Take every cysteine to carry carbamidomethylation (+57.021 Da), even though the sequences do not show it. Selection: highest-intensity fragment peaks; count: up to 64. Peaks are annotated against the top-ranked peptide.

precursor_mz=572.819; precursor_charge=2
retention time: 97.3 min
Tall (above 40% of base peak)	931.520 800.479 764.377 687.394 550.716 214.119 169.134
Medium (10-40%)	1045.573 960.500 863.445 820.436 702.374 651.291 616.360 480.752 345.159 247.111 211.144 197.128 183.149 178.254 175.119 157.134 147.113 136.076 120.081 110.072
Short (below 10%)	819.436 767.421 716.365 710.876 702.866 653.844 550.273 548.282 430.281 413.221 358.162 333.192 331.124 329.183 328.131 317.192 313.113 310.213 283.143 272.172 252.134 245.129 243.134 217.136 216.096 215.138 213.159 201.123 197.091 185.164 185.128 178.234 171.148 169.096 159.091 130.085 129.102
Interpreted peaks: 175.119 -> y1 +R | 317.192 -> y3 +AA | 430.281 -> y4 +L | 616.360 -> y5 +W | 687.394 -> y6 +A | 800.479 -> y7 +I | 931.520 -> y8 +M | 1045.573 -> y9 +N | 214.119 -> b2 +VN | 345.159 -> b3 +M | 197.091 -> b2-NH3 | 328.131 -> b3-NH3 | 159.091 -> imm W
ID: VNMIAWLAAR (prob. 99%)
Modifications: none; Monoisotopic mass: 1143.6223 Da; Matched intensity: 34%; Cleavages seen: 8 of 9; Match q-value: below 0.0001; Measured neutral mass: 1143.623 Da; Order not fixed by the main ion series: none

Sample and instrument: The sample was sourced from Moorella thermoacetica ATCC 39073. Recorded for this sample: strain: ATCC 39073. Digestion of the proteins employed trypsin. The instrument in this experiment was Orbitrap Fusion Lumos; ions were fragmented by HCD.